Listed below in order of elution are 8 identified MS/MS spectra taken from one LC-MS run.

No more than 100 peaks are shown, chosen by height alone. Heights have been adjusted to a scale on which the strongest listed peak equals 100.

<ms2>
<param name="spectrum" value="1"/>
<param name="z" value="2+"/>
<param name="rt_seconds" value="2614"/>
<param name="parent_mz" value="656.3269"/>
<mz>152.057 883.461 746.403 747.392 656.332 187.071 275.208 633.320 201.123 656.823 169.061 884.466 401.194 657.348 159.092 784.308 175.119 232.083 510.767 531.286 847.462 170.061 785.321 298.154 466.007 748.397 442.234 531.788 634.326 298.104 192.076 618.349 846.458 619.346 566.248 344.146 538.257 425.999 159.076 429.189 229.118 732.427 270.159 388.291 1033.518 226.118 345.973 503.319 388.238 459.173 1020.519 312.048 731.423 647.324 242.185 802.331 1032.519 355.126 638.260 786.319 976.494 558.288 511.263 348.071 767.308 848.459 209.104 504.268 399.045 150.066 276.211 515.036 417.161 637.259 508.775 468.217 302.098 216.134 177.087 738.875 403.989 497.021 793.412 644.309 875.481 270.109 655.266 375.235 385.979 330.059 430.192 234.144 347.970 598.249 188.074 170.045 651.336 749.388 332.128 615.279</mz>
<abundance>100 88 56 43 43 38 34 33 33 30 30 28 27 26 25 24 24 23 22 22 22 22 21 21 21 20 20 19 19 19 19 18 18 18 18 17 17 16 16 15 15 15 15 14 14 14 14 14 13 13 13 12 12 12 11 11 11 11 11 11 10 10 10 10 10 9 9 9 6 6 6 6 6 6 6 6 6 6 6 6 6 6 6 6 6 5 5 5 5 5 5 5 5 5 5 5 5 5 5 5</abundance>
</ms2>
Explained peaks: 175.12 y1 +R, 375.24 y3 +TV, 633.32 y5 +EE, 746.40 y6 +I, 883.46 y7 +H, 442.23 y7^2+, 1020.52 y8 +H, 510.77 y8^2+, 429.19 b4, 566.25 b5 +H, 401.19 a4, 647.32 parent-H2O^2+, 430.19 b4 isotope, 634.33 y5 isotope, 884.47 y7 isotope
Assignment: GSFHHIEETVR
Posterior probability: 99%
Alternatives: none
Explained intensity: 24% | Protein match: Sarcosine oxidase subunit beta (SPO2348, Q5LQY4) | Protein positions: 307-317 | Measured neutral mass: 1310.639 Da

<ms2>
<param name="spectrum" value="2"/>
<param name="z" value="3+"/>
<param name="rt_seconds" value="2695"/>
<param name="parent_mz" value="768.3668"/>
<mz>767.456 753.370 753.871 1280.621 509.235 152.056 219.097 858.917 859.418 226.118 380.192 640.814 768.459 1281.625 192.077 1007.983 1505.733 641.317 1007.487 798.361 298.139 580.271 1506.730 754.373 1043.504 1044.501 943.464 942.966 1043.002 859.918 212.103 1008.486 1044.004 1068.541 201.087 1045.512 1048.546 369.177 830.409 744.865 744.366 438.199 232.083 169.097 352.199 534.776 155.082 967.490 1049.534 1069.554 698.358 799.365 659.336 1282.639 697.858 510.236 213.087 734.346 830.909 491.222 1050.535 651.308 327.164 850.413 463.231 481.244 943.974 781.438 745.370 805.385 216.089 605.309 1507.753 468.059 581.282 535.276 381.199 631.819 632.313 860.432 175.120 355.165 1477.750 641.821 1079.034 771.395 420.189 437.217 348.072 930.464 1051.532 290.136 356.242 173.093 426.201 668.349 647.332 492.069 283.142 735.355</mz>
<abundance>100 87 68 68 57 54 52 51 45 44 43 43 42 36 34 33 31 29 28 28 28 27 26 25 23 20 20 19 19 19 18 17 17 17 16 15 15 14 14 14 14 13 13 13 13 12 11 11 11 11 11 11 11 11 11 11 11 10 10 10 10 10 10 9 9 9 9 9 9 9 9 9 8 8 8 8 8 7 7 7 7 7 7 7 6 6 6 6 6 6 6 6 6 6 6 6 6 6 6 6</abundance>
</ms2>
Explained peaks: 219.10 y2 +AE, 290.14 y3 +A, 798.36 y9, 356.24 b3 +ARK, 781.44 b8, 967.49 b10 +GE, 1068.54 b11 +T, 534.78 b11^2+, 1280.62 b13 +PD, 640.81 b13^2+, 1505.73 b15 +PQ, 753.37 b15^2+, 830.41 b17^2+ +PG, 858.92 b18^2+ +G, 942.97 b20^2+ +PA, 1007.49 b21^2+ +E, 1043.00 b22^2+ +A, 201.09 y2-H2O, 744.37 b15-H2O^2+, 744.87 b15-NH3^2+, 850.41 b18-NH3^2+, 155.08 internal PG, 169.10 internal PA, 212.10 internal PGG, 213.09 internal PD, 226.12 internal PQ, 283.14 internal QPG, 298.14 internal PAE, 369.18 internal PAEA, 380.19 internal PQPG, 426.20 internal PAAGE, 437.22 internal PQPGG, 438.20 internal PDPQ, 509.24 internal PGGPAE, 381.20 internal PQPG isotope, 510.24 internal PGGPAE isotope, 535.28 b11^2+ isotope, 641.32 b13^2+ isotope, 641.82 b13^2+ 2nd isotope, 745.37 b15-NH3^2+ isotope, 753.87 b15^2+ isotope, 754.37 b15^2+ 2nd isotope, 799.37 y9 isotope, 830.91 b17^2+ isotope, 859.42 b18^2+ isotope, 859.92 b18^2+ 2nd isotope, 943.46 b20^2+ isotope, 943.97 b20^2+ 2nd isotope, 1007.98 b21^2+ isotope, 1008.49 b21^2+ 2nd isotope, 1043.50 b22^2+ isotope, 1044.00 b22^2+ 2nd isotope, 1044.50 b22^2+ 3rd isotope, 1281.63 b13 isotope, 1282.64 b13 2nd isotope, 1506.73 b15 isotope
Assignment: ARKPAAGEGETPDPQPGGPAEAAE
Posterior probability: 99%
Alternatives: none
Explained intensity: 68% | Protein match: DUF4167 domain-containing protein (SPO2459, Q5LQM9) | Protein positions: 213-236 | Measured neutral mass: 2302.079 Da

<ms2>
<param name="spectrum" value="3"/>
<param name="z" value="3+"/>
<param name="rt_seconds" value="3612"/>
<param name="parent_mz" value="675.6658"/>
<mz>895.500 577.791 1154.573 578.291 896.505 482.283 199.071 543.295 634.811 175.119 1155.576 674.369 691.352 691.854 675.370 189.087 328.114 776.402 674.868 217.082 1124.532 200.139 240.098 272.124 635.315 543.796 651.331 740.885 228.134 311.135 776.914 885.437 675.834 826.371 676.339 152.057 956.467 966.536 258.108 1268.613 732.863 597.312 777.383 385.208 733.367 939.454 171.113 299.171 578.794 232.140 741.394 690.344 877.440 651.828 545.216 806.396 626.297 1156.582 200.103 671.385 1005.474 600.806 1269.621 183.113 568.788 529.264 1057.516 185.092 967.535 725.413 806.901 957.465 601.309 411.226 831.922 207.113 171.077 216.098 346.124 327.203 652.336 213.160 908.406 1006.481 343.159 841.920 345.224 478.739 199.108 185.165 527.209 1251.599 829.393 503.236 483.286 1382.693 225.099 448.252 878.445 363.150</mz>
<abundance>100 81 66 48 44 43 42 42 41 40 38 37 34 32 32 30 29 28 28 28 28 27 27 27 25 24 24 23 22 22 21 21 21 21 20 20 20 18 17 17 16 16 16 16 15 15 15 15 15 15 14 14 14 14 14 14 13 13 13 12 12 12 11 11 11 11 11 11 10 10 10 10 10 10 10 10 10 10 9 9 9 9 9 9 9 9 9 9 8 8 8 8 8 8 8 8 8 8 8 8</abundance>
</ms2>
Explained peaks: 175.12 y1 +R, 232.14 y2 +G, 345.22 y3 +L, 482.28 y4 +H, 597.31 y5 +D, 725.41 y6 +K, 885.44 y7 +C[+57.0215], 956.47 y8 +A, 478.74 y8^2+, 1057.52 y9 +T, 529.26 y9^2+, 1154.57 y10 +P, 577.79 y10^2+, 1268.61 y11 +N, 634.81 y11^2+, 691.35 y12^2+ +L, 740.89 y13^2+ +V, 776.40 y14^2+ +A, 217.08 b2 +DT, 346.12 b3 +E, 545.22 b5 +QA, 939.45 y8-NH3, 568.79 y10-H2O^2+, 1251.60 y11-NH3, 626.30 y11-NH3^2+, 831.92 y15-NH3^2+, 199.07 b2-H2O, 328.11 b3-H2O, 527.21 b5-H2O, 189.09 a2, 171.11 internal AV, 185.17 internal VL-CO, 199.11 internal PT, 200.10 internal QA, 200.14 internal LN-CO, 213.16 internal VL, 228.13 internal LN, 240.10 internal EQ-H2O, 258.11 internal EQ, 299.17 internal QAV, 327.20 internal VLN, 483.29 y4 isotope, 578.29 y10^2+ isotope, 578.79 y10^2+ 2nd isotope, 635.32 y11^2+ isotope, 691.85 y12^2+ isotope, 957.47 y8 isotope, 1155.58 y10 isotope, 1156.58 y10 2nd isotope, 1269.62 y11 isotope
Assignment: DTEQAVLNPTAC[+57.0215]KDHLGR
Posterior probability: 99%
Alternatives: none
Explained intensity: 55% | Protein match: Inosine-5'-monophosphate dehydrogenase (guaB, Q5LRT5) | Protein positions: 197-214 | Measured neutral mass: 2023.976 Da

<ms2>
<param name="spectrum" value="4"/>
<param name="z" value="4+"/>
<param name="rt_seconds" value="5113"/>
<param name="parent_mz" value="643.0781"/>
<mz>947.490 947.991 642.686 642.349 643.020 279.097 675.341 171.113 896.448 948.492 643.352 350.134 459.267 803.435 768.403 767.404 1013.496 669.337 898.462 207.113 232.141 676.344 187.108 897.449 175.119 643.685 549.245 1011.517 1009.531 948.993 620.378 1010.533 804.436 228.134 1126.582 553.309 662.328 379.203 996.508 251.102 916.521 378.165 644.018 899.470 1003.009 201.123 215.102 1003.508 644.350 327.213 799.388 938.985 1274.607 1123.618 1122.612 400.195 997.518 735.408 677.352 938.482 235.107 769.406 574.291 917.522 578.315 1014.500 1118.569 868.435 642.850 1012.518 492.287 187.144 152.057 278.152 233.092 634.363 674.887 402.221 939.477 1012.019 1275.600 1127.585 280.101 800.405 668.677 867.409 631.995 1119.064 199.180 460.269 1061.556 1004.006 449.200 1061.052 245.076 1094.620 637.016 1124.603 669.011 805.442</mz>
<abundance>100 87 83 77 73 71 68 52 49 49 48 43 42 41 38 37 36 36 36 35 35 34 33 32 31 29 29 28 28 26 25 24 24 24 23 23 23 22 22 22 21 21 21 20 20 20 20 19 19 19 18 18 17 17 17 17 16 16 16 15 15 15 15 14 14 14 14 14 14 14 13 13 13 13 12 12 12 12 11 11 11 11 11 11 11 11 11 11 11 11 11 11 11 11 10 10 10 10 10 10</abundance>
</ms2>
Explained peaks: 278.15 y2 +MK, 379.20 y3 +T, 492.29 y4 +L, 620.38 y5 +K, 735.41 y6 +D, 898.46 y7 +Y, 1013.50 y8 +D, 1126.58 y9 +L, 947.49 y16^2+, 632.00 y16^3+, 1011.52 y17^2+ +Q, 1061.05 y18^2+ +V, 1118.57 y19^2+ +D, 800.41 y20^3+ +Y, 171.11 b2 +VA, 449.20 b4 +YD, 938.48 y16-H2O^2+, 1003.01 y17-NH3^2+, 350.13 internal AYD, 378.17 internal YDV, 899.47 y7 isotope, 938.99 y16-H2O^2+ isotope, 947.99 y16^2+ isotope, 948.49 y16^2+ 2nd isotope, 948.99 y16^2+ 3rd isotope, 1003.51 y17-NH3^2+ isotope, 1004.01 y17-NH3^2+ 2nd isotope, 1012.02 y17^2+ isotope, 1012.52 y17^2+ 2nd isotope, 1014.50 y8 isotope, 1061.56 y18^2+ isotope, 1119.06 y19^2+ isotope, 1127.59 y9 isotope
Assignment: VAYDVQPTREGQVLDYDKLTMK
Posterior probability: 99%
Alternatives: none
Explained intensity: 33% | Protein match: DNA-directed RNA polymerase subunit alpha (rpoA, Q5LW32) | Protein positions: 182-203 | Measured neutral mass: 2568.283 Da
Likely co-fragmented peptide: RAVPEVDELLKTDGNIR/3 at m/z 642.35, with 175.12 y1, 327.21 b3, 459.27 y4, 553.31 b5, 574.29 y5, 675.34 y6, 767.40 b7, 803.44 y7, 896.45 b8, 916.52 y8, 1009.53 b9, 1122.61 b10

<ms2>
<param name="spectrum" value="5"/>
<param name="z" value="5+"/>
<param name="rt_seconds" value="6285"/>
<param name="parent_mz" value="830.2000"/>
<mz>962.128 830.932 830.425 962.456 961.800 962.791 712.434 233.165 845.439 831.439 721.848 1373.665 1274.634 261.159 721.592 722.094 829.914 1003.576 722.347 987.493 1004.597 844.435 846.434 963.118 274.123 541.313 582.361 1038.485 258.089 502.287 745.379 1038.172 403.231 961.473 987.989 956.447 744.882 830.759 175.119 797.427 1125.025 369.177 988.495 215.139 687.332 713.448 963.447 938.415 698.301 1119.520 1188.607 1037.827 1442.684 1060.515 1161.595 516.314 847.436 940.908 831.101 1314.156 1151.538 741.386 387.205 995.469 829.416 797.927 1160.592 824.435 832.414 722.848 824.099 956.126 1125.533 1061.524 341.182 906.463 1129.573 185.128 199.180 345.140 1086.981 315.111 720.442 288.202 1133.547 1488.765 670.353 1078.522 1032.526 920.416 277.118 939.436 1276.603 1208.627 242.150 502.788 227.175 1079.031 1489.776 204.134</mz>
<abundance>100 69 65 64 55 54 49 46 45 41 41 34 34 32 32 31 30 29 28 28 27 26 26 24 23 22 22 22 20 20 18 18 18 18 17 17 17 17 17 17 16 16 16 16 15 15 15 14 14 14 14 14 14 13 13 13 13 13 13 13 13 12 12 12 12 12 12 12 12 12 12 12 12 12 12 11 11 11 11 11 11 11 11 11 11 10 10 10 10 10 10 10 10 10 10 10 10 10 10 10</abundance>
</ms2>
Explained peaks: 204.13 y2 +GK, 403.23 y4 +AQ, 516.31 y5 +L, 712.43 y7 +PV, 1003.58 y10 +PGH, 502.29 y10^2+, 1488.77 y14, 744.88 y14^2+, 1078.52 y20^2+, 961.80 y26^3+, 261.16 b2 +IF, 938.42 b9, 1151.54 b12 +VGG, 961.47 y18-H2O^2+, 1276.60 y23-NH3^2+, 920.42 b9-H2O, 233.17 a2, 315.11 internal PC[+57.0215]G, 345.14 internal TGAD, 502.79 y10^2+ isotope, 745.38 y14^2+ isotope, 962.13 y26^3+ isotope, 962.46 y26^3+ 2nd isotope, 962.79 y26^3+ 3rd isotope, 1079.03 y20^2+ isotope, 1489.78 y14 isotope
Assignment: IFTGADFEGVGGLPC[+57.0215]GWQVTDKHGEPMQEPGHPVLAQGK
Posterior probability: 90%
Alternatives: none
Explained intensity: 33% | Protein match: Carbon monoxide dehydrogenase, large subunit (coxL-1, Q5LT95) | Protein positions: 67-105 | Measured neutral mass: 4145.964 Da

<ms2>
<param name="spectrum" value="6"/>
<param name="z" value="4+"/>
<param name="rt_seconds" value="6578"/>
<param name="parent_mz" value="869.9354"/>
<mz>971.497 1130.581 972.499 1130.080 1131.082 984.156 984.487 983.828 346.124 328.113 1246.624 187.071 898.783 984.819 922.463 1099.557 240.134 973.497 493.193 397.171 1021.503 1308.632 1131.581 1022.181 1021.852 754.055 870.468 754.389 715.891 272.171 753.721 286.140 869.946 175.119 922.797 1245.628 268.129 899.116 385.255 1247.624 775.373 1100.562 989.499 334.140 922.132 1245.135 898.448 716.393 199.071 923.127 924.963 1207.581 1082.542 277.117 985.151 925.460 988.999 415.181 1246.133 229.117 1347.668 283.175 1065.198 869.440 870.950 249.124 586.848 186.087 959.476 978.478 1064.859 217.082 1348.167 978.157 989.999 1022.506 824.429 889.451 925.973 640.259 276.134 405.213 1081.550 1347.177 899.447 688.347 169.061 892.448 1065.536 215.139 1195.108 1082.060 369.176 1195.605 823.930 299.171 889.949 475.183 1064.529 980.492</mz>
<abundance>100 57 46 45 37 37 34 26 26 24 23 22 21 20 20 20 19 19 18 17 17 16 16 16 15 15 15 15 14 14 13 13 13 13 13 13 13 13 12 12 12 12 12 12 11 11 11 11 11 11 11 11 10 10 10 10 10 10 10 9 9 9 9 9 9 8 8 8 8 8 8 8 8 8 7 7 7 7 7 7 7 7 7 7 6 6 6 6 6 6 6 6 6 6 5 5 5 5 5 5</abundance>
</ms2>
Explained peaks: 175.12 y1 +R, 586.85 y11^2+, 715.89 y13^2+ +EE, 823.93 y15^2+ +TD, 889.45 y16^2+ +M, 924.96 y17^2+ +A, 989.00 y18^2+ +Q, 1081.55 y20^2+ +GK, 1130.08 y21^2+ +P, 753.72 y21^3+, 1245.14 y23^2+ +TE, 1347.18 y25^2+ +GF, 898.45 y25^3+, 922.13 y26^3+ +A, 983.83 y28^3+ +GQ, 1021.50 y29^3+ +L, 1064.53 y30^3+ +E, 187.07 b2 +EG, 286.14 b3 +V, 415.18 b4 +E, 980.49 y18-NH3^2+, 169.06 b2-H2O, 268.13 b3-H2O, 397.17 b4-H2O, 276.13 internal AGF, 283.18 internal PGK, 299.17 internal LGQ, 328.11 internal TDE-H2O, 346.12 internal TDE, 716.39 y13^2+ isotope, 754.06 y21^3+ isotope, 754.39 y21^3+ 2nd isotope, 824.43 y15^2+ isotope, 889.95 y16^2+ isotope, 898.78 y25^3+ isotope, 899.12 y25^3+ 2nd isotope, 899.45 y25^3+ 3rd isotope, 922.46 y26^3+ isotope, 922.80 y26^3+ 2nd isotope, 923.13 y26^3+ 3rd isotope, 925.46 y17^2+ isotope, 984.16 y28^3+ isotope, 984.49 y28^3+ 2nd isotope, 984.82 y28^3+ 3rd isotope, 989.50 y18^2+ isotope, 990.00 y18^2+ 2nd isotope, 1064.86 y30^3+ isotope, 1065.20 y30^3+ 2nd isotope, 1065.54 y30^3+ 3rd isotope, 1082.06 y20^2+ isotope, 1130.58 y21^2+ isotope, 1131.08 y21^2+ 2nd isotope, 1131.58 y21^2+ 3rd isotope, 1245.63 y23^2+ isotope, 1246.13 y23^2+ 2nd isotope, 1246.62 y23^2+ 3rd isotope, 1347.67 y25^2+ isotope, 1348.17 y25^2+ 2nd isotope
Assignment: EGVELGQAGFTEPGKQAMTDEETRPFAGLAALR
Posterior probability: 99%
Alternatives: none
Explained intensity: 60% | Protein match: DUF177 domain-containing protein (SPO2491, Q5LQJ8) | Protein positions: 163-195 | Measured neutral mass: 3475.712 Da

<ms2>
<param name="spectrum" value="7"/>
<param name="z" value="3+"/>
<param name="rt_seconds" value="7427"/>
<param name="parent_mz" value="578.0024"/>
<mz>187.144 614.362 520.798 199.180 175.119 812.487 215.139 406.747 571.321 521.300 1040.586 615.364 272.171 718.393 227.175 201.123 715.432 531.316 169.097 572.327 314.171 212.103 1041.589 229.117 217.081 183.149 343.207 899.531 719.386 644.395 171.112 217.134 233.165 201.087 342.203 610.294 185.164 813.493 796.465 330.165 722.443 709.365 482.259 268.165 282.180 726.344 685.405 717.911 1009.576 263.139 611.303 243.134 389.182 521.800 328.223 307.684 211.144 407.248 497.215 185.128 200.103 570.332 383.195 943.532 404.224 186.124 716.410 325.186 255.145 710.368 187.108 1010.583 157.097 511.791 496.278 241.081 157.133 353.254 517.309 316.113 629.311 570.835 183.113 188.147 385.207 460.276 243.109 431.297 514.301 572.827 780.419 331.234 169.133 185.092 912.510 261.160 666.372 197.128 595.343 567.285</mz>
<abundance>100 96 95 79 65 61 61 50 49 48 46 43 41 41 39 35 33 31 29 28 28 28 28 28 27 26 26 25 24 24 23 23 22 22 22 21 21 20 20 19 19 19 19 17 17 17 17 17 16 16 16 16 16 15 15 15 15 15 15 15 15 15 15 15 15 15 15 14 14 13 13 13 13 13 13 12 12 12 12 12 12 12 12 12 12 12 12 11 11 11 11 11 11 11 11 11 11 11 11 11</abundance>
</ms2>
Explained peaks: 331.23 y3 +LAK, 460.28 y4 +E, 531.32 y5 +A, 644.40 y6 +I, 715.43 y7 +A, 812.49 y8 +P, 406.75 y8^2+, 215.14 b2 +TL, 328.22 b3 +L, 201.12 y2-NH3, 197.13 b2-H2O, 187.14 a2, 282.18 internal PAI, 314.17 internal IAE, 385.21 internal TVSP, 482.26 internal PAIAE, 595.34 internal PAIAEL, 188.15 a2 isotope, 407.25 y8^2+ isotope, 813.49 y8 isotope
Assignment: TLLFSATVSPAIAELAK
Posterior probability: 99%
Alternatives: none
Explained intensity: 24% | Protein match: ATP-dependent RNA helicase, DEAD/DEAH box family (SPO3833, Q5LLT8) | Protein positions: 176-192 | Measured neutral mass: 1730.985 Da
Likely co-fragmented peptide: LIDPLGIPNIAPLSAAR/3 at m/z 577.68, with 175.12 y1, 227.18 b2, 342.20 b3, 404.22 y4, 517.31 y5, 614.36 y6, 722.44 b7, 1009.58 y10

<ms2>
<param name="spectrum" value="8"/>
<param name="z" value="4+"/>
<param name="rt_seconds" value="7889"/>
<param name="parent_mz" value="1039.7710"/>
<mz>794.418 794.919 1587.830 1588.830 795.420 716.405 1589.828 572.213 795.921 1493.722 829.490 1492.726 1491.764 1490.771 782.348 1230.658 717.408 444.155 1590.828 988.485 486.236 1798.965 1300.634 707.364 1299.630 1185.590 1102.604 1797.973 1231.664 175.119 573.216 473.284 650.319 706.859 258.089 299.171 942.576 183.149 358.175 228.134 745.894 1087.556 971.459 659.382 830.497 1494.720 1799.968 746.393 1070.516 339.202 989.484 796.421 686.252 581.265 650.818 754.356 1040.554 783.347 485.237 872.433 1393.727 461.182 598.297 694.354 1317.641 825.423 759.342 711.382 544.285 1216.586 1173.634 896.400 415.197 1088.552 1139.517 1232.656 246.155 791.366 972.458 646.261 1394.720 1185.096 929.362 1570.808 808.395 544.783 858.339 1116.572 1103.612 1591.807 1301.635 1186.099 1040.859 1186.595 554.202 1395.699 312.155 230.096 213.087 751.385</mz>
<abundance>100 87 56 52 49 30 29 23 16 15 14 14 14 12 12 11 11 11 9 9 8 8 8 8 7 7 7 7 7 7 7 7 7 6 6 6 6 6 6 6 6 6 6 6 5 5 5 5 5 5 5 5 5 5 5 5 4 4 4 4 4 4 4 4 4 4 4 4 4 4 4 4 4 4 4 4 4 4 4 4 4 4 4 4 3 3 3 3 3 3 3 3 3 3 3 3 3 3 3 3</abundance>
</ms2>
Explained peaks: 175.12 y1 +R, 246.16 y2 +A, 473.28 y4 +NL, 659.38 y6 +SV, 716.41 y7 +G, 829.49 y8 +L, 942.58 y9 +L, 1102.60 y10 +C[+57.0215], 1173.63 y11 +A, 1230.66 y12 +G, 1393.73 y13 +Y, 1490.77 y14 +P, 745.89 y14^2+, 1587.83 y15 +P, 794.42 y15^2+, 1797.97 y17 +PL, 1185.10 y22^2+, 228.13 b2 +IN, 299.17 b3 +A, 598.30 b6 +ANN, 711.38 b7 +L, 825.42 b8 +N, 988.49 b9 +Y, 1087.56 b10 +V, 1216.59 b11 +E, 1317.64 b12 +T, 1570.81 y15-NH3, 581.27 b6-NH3, 694.35 b7-NH3, 808.40 b8-NH3, 971.46 b9-NH3, 1070.52 b10-NH3, 1299.63 b12-H2O, 1300.63 b12-NH3, 230.10 internal PC[+57.0215]-CO, 258.09 internal PC[+57.0215], 339.20 internal QPL, 358.18 internal PPY, 415.20 internal PPYG, 444.16 internal PC[+57.0215]GE, 486.24 internal PPYGA, 572.21 internal PC[+57.0215]GEQ, 646.26 internal PPYGAC[+57.0215], 573.22 internal PC[+57.0215]GEQ isotope, 717.41 y7 isotope, 746.39 y14^2+ isotope, 794.92 y15^2+ isotope, 795.42 y15^2+ 2nd isotope, 795.92 y15^2+ 3rd isotope, 830.50 y8 isotope, 972.46 b9-NH3 isotope, 989.48 b9 isotope, 1088.55 b10 isotope, 1103.61 y10 isotope, 1185.59 y22^2+ isotope, 1186.10 y22^2+ 2nd isotope, 1186.60 y22^2+ 3rd isotope, 1231.66 y12 isotope, 1301.64 b12-NH3 isotope, 1394.72 y13 isotope, 1491.76 y14 isotope, 1588.83 y15 isotope, 1589.83 y15 2nd isotope, 1590.83 y15 3rd isotope, 1798.97 y17 isotope, 1799.97 y17 2nd isotope
Assignment: INAANNLNYVETIAATNPC[+57.0215]GEQPLPPYGAC[+57.0215]LLGSVNLAR
Posterior probability: 99%
Alternatives: none
Explained intensity: 82% | Protein match: Vitamin B12-dependent ribonucleotide reductase (SPO3194, Q5LNK9) | Protein positions: 250-288 | Measured neutral mass: 4155.055 Da

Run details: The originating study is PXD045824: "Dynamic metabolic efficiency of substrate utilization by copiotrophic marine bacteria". The study's record names Alteromonas macleodii and Ruegeria pomeroyi DSS-3. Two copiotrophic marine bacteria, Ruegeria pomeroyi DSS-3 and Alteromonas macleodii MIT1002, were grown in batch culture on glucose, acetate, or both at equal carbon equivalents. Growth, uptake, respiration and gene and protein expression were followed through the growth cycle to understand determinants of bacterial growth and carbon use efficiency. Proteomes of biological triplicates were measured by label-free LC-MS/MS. Protein extracts, tryptic digest; trap and C18 Reprosil-Gold nanoLC column, 190 min formic acid/acetonitrile gradient; Orbitrap Fusion, orbitrap MS1 at 240000 resolution, data-dependent ion-trap MS/MS, label-free. The sample: strain: DSS-3; material: cells; medium: glucose + acetate. Enzyme used for proteolysis: trypsin. MS used: Orbitrap Fusion.